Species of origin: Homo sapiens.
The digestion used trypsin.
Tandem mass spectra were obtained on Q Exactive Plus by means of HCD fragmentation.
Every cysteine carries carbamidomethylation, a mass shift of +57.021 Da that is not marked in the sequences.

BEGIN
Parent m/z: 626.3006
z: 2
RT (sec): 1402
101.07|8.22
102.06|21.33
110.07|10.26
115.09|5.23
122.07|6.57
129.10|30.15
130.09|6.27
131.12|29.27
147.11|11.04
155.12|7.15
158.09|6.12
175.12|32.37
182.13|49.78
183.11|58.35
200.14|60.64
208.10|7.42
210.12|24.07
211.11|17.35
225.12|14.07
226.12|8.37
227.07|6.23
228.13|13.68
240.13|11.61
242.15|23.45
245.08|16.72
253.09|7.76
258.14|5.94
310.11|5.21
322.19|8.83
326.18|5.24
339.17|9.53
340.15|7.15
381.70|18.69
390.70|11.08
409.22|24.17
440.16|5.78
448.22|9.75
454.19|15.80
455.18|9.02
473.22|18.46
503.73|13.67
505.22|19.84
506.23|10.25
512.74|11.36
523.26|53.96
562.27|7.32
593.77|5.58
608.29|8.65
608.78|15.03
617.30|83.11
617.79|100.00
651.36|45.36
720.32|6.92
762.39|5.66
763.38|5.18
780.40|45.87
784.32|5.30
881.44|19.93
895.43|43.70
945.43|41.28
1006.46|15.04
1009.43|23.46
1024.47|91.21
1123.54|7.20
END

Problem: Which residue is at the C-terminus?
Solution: It is arginine (R).

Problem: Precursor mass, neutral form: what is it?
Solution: 1250.587 Da [(m/z − 1.00728) × 2].

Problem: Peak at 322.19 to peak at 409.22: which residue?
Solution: They sit 87.03 apart, and that matches serine (S) (residue mass 87.03).

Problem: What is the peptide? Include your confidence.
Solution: QVEDEKNSFR
How sure: very strong

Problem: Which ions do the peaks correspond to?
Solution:
101.07 a(1)
102.06 imm E
158.09 y(1)-NH3
175.12 y(1)
200.14 a(2)
210.12 b(2)-H2O
211.11 b(2)-NH3
227.07 internal ED-H2O
228.13 b(2)
240.13 internal EK-H2O
245.08 internal ED
258.14 internal EK
322.19 y(2)
326.18 y(5) 2+
339.17 b(3)-H2O
340.15 b(3)-NH3
381.70 y(6)-H2O 2+
390.70 y(6) 2+
409.22 y(3)
448.22 y(7) 2+
454.19 b(4)-H2O
455.18 b(4)-NH3
503.73 y(8)-H2O 2+
506.23 y(4)-NH3
512.74 y(8) 2+
523.26 y(4)
562.27 y(9) 2+
617.30 parent-H2O 2+
617.79 parent-NH3 2+
651.36 y(5)
762.39 y(6)-H2O
763.38 y(6)-NH3
780.40 y(6)
895.43 y(7)
1006.46 y(8)-H2O
1024.47 y(8)
1123.54 y(9)

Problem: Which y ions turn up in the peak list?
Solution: y1, y2, y3, y4, y5, y6, y7, y8 and y9.

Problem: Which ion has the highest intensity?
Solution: That's parent-NH3 2+ at m/z 617.79, in other words the whole peptide after loss of ammonia.

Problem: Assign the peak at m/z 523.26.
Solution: m/z 523.26 is identified as y(4), representing the last 4 residues (NSFR), charge 1+.

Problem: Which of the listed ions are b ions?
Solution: b2.